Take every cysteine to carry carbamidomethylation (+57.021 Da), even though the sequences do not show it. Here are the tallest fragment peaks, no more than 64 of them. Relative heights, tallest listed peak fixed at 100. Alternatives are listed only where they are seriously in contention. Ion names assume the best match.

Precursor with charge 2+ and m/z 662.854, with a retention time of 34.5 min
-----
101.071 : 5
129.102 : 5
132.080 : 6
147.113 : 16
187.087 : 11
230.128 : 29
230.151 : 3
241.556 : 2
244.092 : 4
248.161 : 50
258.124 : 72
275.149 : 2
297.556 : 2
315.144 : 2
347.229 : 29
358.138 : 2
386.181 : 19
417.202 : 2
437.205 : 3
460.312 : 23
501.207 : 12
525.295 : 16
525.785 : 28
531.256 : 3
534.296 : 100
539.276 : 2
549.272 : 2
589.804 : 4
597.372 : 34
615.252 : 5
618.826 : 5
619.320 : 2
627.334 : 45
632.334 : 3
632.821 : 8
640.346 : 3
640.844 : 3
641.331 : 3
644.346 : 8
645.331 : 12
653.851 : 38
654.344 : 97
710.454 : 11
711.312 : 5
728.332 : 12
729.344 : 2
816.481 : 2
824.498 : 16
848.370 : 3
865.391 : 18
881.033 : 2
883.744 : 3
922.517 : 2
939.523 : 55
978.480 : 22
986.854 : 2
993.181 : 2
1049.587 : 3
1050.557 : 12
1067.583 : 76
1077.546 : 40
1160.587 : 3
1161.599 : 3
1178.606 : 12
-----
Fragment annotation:
147.113,y1
248.161,y2
347.229,y3
460.312,y4
597.372,y5
710.454,y6
824.498,y7
939.523,y8
1067.583,y9
534.296,y9(2+)
627.334,y10(2+)
258.124,b2
386.181,b3
501.207,b4
615.252,b5
728.332,b6
865.391,b7
978.480,b8
1077.546,b9
539.276,b9(2+)
589.804,b10(2+)
129.102,y1-18
230.151,y2-18
1050.557,y9-17
525.295,y9-18(2+)
525.785,y9-17(2+)
618.826,y10-17(2+)
711.312,b6-17
848.370,b7-17
1160.587,b10-18
230.128,a2
653.851,prec-18(2+)
654.344,prec-17(2+)
244.092,internal QD
315.144,internal WQ
358.138,internal QDN
101.071,immonium Q
1161.599,b10-18 M+1
What it could be:
1. AWQDNLHLVTK (99%)
Chemical formula: C60H93N17O17
Theoretical neutral mass: 1323.6935 Da
Cleavages seen: 10 of 10

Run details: Fragmentation technique: HCD. The peptides are synthetic standards.